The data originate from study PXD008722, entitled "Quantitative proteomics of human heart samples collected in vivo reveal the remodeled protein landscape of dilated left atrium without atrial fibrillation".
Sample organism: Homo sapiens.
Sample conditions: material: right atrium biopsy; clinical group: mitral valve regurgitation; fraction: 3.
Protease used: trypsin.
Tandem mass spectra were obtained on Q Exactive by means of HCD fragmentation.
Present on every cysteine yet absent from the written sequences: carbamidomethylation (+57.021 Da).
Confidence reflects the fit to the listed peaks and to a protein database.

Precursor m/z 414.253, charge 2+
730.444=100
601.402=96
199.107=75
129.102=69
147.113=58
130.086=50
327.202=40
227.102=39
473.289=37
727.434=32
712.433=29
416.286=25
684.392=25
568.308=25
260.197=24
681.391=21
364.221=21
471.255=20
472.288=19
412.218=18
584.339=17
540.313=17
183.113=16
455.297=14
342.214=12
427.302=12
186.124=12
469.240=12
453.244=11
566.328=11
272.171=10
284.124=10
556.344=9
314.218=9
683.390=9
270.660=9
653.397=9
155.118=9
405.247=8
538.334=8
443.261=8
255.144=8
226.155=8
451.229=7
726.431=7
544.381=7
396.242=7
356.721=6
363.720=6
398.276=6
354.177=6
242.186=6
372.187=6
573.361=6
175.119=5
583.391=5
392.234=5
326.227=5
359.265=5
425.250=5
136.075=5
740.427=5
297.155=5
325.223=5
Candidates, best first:
1) PEGKGVLK | 99%
Mods: none | Chemical formula: C37H66N10O11 | Monoisotopic mass: 826.4913 Da | Share of listed intensity explained: 63% | Bonds covered: 7 of 7 | Protein's organism: Homo sapiens | Neutral mass: 826.491 Da | Peptide ends: one end was not made by the enzyme | Order taken from the database: none
Matched peaks:
ion	m/z
y1-18	129.10
y1-17	130.09
y1	147.11
internal-GK	186.12
a2	199.11
b2	227.10
y2-18	242.19
y2	260.20
b3	284.12
internal-GKGV	342.21
y7-18^2	356.72
y3	359.27
internal-EGKG	372.19
y4-18	398.28
prec-18^2	405.25
b4	412.22
y4	416.29
b5-18	451.23
b5	469.24
a6	540.31
y5	544.38
b6	568.31
y6	601.40
a7	653.40
b7	681.39
y7-18	712.43
y7	730.44